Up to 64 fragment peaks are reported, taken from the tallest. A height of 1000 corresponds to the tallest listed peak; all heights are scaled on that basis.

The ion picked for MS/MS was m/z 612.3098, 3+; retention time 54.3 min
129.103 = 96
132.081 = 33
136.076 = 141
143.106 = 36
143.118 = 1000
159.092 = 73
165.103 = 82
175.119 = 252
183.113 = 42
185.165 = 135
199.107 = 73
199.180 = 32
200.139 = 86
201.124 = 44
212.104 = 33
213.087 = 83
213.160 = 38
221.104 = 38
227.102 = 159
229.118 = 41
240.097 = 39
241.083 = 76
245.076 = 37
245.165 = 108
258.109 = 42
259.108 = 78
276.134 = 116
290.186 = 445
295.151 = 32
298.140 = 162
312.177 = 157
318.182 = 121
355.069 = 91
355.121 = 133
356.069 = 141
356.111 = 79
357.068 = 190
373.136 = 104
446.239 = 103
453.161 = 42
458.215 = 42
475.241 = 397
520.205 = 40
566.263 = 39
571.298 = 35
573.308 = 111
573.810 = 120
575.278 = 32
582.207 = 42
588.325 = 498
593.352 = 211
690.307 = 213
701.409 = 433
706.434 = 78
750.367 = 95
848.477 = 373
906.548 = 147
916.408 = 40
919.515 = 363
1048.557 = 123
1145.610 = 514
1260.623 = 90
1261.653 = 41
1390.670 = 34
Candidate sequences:
  (cam)-LFQEDPEAFLLYHR: moderate
Measured neutral mass: 1833.908 Da
Assigned peaks: a1 at 143.12, y9 at 1145.61, y4 at 588.33, a2 at 290.19, y5 at 701.41, y3 at 475.24, y6 at 848.48, y7 at 919.52, y1 at 175.12, b5 at 690.31, internal PEA at 298.14, internal PE at 227.10, y2 at 312.18, imm. Y at 136.08, y8 at 1048.56, b2 at 318.18, y9^2+ isotope at 573.81, internal FQ at 276.13, y9^2+ at 573.31, internal QED at 373.14, b3 at 446.24, y12-H2O^2+ at 750.37, internal DP at 213.09, internal PE-CO at 199.11, internal QE at 258.11, y3-NH3 at 458.22, internal FQED at 520.21, b7 at 916.41, internal QE-H2O at 240.10, internal ED at 245.08, y4-NH3 at 571.30, y2-NH3 at 295.15, b4 at 575.28

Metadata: The sample is from Homo sapiens. Sample details: strain: HEK293T; material: cells; treatment: paclitaxel (mitotic arrest); time: mitosis; medium: DMEM with 10% fetal bovine serum; extract: anti-FLAG immunoprecipitation, in-gel digest. enzyme=trypsin. Precursors were fragmented using HCD; instrument: Q Exactive HF.